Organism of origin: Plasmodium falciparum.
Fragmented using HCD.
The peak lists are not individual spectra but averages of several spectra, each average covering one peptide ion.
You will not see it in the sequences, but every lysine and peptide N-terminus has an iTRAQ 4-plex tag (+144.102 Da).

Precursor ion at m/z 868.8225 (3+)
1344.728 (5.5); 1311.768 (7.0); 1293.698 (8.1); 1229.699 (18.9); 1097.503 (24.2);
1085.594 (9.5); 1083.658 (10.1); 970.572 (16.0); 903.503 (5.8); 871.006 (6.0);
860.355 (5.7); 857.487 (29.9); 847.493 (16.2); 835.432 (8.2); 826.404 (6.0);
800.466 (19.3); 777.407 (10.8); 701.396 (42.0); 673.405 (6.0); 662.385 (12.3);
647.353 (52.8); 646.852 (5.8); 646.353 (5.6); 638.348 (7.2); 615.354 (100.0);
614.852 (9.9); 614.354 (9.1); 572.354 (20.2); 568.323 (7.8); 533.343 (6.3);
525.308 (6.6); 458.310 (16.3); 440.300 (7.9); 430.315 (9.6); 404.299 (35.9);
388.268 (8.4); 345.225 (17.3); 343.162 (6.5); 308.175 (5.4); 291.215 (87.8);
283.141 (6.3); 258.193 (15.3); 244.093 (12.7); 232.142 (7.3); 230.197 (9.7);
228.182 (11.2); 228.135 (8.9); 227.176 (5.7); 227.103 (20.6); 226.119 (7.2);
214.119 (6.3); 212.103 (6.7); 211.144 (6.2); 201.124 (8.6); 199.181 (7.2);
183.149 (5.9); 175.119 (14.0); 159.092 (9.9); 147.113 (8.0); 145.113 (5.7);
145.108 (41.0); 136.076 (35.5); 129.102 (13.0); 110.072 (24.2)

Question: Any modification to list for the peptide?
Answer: Yes, it bears oxidation on M13.

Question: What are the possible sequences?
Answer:
#1 LSINEVGLLIDPM(ox)KDEELK, 0.99

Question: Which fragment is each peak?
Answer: intact tag 145.108; int LL-CO 199.181; int SI 201.124; int LL 227.176; int IN 228.135; a1 230.197; int NE 244.093; b1 258.193; y1 291.215; int NEV 343.162; b2 345.225; y2 404.299; a3 430.315; b3-H2O 440.300; b3 458.310; y6^2 525.308; y3 533.343; b4 572.354; y8-CH4SO^2 615.354; y8-H2O^2 638.348; y8^2 647.353; y4 662.385; a5 673.405; b5 701.396; y5 777.407; b6 800.466; precursor-CH4SO^3 847.493; b7 857.487; b8 970.572; b9 1083.658; y8-CH4SO 1229.699; y8 1293.698; b11 1311.768; y9-CH4SO 1344.728

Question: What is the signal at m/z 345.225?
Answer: The peak at m/z 345.225 is b2: the first 2 residues (LS), charge 1+.